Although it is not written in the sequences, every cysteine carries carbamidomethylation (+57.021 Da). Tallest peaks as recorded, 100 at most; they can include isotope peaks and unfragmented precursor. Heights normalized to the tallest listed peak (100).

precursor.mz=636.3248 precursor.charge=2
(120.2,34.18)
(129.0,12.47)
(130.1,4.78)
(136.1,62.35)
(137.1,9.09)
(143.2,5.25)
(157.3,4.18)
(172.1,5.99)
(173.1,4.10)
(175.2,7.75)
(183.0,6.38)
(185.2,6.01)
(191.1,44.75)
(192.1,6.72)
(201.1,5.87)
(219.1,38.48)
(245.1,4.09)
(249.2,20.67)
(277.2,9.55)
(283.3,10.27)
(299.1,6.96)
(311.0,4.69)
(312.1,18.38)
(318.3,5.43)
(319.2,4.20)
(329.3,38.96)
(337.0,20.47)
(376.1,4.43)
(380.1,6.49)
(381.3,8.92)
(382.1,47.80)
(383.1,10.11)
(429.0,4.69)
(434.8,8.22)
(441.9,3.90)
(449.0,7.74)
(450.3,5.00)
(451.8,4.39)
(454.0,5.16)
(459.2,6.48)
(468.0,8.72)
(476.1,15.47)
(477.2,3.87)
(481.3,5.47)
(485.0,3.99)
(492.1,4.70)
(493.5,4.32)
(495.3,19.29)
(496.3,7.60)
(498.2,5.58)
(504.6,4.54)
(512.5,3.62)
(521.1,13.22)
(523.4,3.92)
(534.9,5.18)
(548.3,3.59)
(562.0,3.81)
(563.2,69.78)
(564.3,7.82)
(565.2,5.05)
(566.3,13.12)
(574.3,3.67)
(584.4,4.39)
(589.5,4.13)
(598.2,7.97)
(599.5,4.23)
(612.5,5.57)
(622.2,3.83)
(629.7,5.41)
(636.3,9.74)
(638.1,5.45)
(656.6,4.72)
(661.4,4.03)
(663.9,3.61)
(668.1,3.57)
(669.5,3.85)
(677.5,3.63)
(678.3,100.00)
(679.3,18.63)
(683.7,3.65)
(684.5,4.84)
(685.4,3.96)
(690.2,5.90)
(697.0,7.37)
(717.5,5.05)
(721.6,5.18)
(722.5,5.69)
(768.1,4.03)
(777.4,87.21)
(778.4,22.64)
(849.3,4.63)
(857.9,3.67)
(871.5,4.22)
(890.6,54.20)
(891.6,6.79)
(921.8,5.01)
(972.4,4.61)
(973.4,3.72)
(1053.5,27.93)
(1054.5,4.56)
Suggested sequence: AFYLVDSFPGR - 99%
Calculated mass: 1270.6346 Da; Share of listed intensity explained: 62%; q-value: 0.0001; Measured neutral mass: 1270.635 Da; Order taken from the database: A1-F2, P9-G10
Annotation: imm. F at 120.2; imm. Y at 136.1; y1 at 175.2; a2 at 191.1; b2-H2O at 201.1; b2 at 219.1; y3-NH3 at 312.1; y3 at 329.3; b3 at 382.1; b3 M+1 at 383.1; y4-NH3 at 459.2; y4 at 476.1; b4 at 495.3; b4 M+1 at 496.3; y5 at 563.2; y5 M+1 at 564.3; a5 at 566.3; y6 at 678.3; y6 M+1 at 679.3; y7 at 777.4; y8 at 890.6; y8 M+1 at 891.6; y9 at 1053.5; y9 M+1 at 1054.5

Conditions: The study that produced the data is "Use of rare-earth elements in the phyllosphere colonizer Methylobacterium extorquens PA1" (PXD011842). Origin (species): Methylorubrum extorquens PA1. Sample conditions: strain: PA1; material: bacterial cells. Protein digestion was performed with trypsin. The measurements used Orbitrap Fusion as the mass spectrometer and HCD for fragmentation. Fragment tolerance: 0.5 m/z.